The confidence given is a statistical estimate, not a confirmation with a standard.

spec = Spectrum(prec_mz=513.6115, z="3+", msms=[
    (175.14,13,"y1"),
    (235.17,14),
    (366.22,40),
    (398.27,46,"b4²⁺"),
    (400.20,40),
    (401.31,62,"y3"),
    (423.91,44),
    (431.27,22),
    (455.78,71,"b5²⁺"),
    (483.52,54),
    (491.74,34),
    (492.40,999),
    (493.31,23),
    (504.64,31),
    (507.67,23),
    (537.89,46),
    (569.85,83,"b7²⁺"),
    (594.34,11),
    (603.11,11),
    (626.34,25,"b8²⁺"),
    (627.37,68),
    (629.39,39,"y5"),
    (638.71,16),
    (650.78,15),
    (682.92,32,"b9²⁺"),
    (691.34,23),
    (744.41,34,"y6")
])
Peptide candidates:
1) (+229.16)-M(+15.99)RFDDIDLLR, 0.99
Modified residues: a TMT 6/10/11-plex tag on the N-terminus and oxidation on M1
Elemental formula: C64[13C]4H112N17[15N]O20S
Error: +0.1 ppm
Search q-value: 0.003
Protein match: Peptide transport system ATP-binding protein SapD (sapD, P0AAH6)
Location: 68-77
Species: Escherichia coli
Neutral mass: 1537.813 Da

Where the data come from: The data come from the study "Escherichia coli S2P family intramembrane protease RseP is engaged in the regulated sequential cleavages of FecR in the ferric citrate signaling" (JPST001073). Sample origin: Escherichia coli. Peptides were generated by digestion with trypsin. MS2 resolution: low (0.5 m/z tolerance).